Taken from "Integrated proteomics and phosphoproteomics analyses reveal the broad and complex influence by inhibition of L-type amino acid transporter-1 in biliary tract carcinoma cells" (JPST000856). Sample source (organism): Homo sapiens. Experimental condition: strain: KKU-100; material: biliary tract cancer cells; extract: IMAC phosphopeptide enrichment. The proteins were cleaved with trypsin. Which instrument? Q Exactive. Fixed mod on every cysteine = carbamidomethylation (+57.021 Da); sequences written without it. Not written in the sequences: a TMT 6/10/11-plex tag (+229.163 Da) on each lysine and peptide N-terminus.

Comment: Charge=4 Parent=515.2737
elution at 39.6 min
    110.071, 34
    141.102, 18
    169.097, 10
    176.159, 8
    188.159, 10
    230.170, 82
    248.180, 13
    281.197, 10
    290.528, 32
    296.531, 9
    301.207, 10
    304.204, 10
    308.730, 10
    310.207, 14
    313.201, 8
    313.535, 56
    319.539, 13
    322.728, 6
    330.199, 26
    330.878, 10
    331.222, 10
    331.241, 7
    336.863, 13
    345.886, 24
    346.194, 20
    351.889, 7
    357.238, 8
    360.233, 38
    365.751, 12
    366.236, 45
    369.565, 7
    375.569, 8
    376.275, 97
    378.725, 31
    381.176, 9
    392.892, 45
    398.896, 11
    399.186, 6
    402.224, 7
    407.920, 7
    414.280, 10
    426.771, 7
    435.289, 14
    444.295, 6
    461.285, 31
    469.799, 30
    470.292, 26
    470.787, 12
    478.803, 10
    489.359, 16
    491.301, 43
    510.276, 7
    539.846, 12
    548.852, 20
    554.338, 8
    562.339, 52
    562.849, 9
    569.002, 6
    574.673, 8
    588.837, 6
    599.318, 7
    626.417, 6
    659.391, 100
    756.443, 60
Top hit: GKS[Phospho]RS[Phospho]PAPPADK
Match confidence: very high
Modifications: phosphorylation on S3 and phosphorylation on S5
Elemental formula: C75[13C]12H149N20[15N]3O29P2
Calculated monoisotopic mass: 2057.0680 Da
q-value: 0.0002
Neutral mass: 2057.066 Da
Residues whose order the peaks leave open: G1-K2, S3-A7
Marked peaks: 659.39: y4 | 376.28: y1 | 230.17: intact tag | 756.44: y5 | 562.34: y3 | 491.30: y2 | 378.73: y5++ | 330.20: y4++ | 435.29: b4-H3PO4++ | 381.18: internal PPAD | 357.24: b3-H3PO4++ | 322.73: b2++